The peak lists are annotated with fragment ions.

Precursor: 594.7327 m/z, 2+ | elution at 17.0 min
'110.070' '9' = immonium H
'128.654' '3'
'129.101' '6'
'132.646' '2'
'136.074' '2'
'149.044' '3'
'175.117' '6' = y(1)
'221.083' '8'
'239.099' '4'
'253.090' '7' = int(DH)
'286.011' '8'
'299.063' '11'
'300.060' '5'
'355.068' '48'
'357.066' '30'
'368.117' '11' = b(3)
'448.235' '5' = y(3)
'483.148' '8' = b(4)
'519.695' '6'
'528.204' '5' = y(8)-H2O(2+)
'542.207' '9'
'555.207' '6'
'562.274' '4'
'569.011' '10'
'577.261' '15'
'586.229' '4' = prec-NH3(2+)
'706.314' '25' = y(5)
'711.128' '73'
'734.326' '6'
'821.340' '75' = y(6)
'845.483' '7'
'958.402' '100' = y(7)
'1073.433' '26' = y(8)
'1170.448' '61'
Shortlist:
#1 DDHDEEC[+57.0215]LR, 99%
Molecular formula: C45H69N15O21S
Theoretical neutral mass: 1187.4513 Da
Error: -0.4 ppm
Intensity explained: 46%
Backbone bonds with an ion: 6 of 8
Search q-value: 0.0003
Order not fixed by the main ion series: C7-L8

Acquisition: organism=Drosophila melanogaster. The sample: strain: S2 cells; material: nuclear extract; extract: immunoprecipitation eluate. Protein cleavage by trypsin. The data come from Orbitrap Fusion Lumos.